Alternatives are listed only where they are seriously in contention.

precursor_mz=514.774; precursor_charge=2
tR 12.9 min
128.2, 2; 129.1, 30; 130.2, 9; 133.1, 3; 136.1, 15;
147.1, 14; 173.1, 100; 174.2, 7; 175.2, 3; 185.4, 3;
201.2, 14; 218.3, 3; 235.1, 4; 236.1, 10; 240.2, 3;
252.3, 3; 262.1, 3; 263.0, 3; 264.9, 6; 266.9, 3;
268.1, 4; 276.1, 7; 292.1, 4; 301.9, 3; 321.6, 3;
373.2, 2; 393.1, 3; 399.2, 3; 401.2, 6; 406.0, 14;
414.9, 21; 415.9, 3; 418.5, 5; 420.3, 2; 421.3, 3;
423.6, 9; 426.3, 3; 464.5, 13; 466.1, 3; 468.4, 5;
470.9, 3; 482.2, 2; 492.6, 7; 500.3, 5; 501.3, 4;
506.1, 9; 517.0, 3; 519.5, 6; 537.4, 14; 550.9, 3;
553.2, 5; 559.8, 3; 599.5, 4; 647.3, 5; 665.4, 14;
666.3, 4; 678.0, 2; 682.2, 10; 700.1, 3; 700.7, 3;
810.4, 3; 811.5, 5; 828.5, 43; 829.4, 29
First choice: TVYKNFEK - 99%
Formula: C48H73N11O14
Share of listed intensity explained: 62%
Source protein: Neuronal cell adhesion molecule (NRCAM, Q92823)
Residues: 316-323
Protein's organism: Homo sapiens
Neutral mass: 1027.533 Da
Residues whose order the peaks leave open: N5-F6
Peak identities: 129.1 = y1-H2O; 136.1 = Y immonium; 147.1 = y1; 173.1 = a2; 201.2 = b2; 276.1 = y2; 414.9 = y6 2+; 464.5 = y7 2+; 506.1 = prec-H2O 2+; 537.4 = y4; 665.4 = y5; 666.3 = y5 M+1; 810.4 = y6-H2O; 811.5 = y6-NH3; 828.5 = y6; 829.4 = y6 M+1

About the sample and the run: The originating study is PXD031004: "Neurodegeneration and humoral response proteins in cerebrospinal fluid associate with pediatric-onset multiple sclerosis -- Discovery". Sample source (organism): Homo sapiens. Experimental condition: material: cerebrospinal fluid; time: first demyelinating attack. Protein digestion was performed with trypsin. Acquired on Orbitrap Fusion. MS2 resolution: low (0.5 m/z tolerance).